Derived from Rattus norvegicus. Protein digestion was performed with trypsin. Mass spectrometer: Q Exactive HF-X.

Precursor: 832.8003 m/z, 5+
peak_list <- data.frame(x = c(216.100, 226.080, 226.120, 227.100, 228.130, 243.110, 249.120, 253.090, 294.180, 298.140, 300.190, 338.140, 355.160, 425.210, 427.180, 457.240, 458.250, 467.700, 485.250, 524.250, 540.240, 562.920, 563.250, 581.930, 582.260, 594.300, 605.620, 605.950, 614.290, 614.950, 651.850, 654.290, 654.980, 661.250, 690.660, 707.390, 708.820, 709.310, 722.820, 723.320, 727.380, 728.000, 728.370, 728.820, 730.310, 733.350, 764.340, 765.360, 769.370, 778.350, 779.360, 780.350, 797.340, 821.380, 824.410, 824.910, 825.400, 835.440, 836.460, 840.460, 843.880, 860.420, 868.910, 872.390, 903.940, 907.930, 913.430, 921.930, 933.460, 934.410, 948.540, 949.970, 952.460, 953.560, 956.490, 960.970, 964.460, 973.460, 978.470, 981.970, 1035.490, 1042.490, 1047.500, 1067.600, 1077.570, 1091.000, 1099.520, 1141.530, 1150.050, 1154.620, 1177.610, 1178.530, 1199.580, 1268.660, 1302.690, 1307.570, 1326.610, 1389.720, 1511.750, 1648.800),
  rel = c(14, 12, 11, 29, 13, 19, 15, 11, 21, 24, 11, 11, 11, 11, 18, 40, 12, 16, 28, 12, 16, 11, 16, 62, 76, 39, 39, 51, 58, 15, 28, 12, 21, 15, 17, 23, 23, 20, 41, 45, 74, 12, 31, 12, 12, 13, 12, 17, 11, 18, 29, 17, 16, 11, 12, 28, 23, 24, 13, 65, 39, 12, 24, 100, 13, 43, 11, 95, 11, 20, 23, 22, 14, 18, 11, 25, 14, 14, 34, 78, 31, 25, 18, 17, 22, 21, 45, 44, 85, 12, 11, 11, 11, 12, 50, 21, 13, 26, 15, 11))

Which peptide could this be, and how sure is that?
1. STVHDQEHIMEHLEGVINQPEAEM[Oxidation]SPQELQLHYFK 0.99

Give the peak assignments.
294.180 is y2; 457.240 is y3; 594.300 is y4; 707.390 is y5; 835.440 is y6; 948.540 is y7; 1077.570 is y8; 1302.690 is y10; 651.850 is y10(2+); 1389.720 is y11; 868.910 is y14(2+); 981.970 is y16(2+); 654.980 is y16(3+); 825.400 is y21(3+); 425.210 is b4; 540.240 is b5; 797.340 is b7; 934.410 is b8; 467.700 is b8(2+); 1047.500 is b9; 524.250 is b9(2+); 1178.530 is b10; 1307.570 is b11; 654.290 is b11(2+); 722.820 is b12(2+); 779.360 is b13(2+); 843.880 is b14(2+); 562.920 is b14(3+); 872.390 is b15(2+); 581.930 is b15(3+); 921.930 is b16(2+); 614.950 is b16(3+); 978.470 is b17(2+); 1035.490 is b18(2+); 690.660 is b18(3+); 1099.520 is b19(2+); 733.350 is b19(3+); 1648.800 is y13-NH3; 824.410 is y13-H2O(2+); 860.420 is y14-NH3(2+); 949.970 is y16-CH4SO(2+); 973.460 is y16-NH3(2+); 913.430 is b16-NH3(2+); 1091.000 is b19-NH3(2+); 226.120 is internal QP; 243.110 is internal NQ; 298.140 is internal PEA; 355.160 is internal QPE; 427.180 is internal PEAE; 661.250 is internal PEAEM[Oxidation]S; 563.250 is b14(3+)+i; 582.260 is b15(3+)+i; 723.320 is b12(2+)+i

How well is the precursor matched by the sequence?
Referenced to the computed m/z of 832.7956, the error is +5.7 ppm.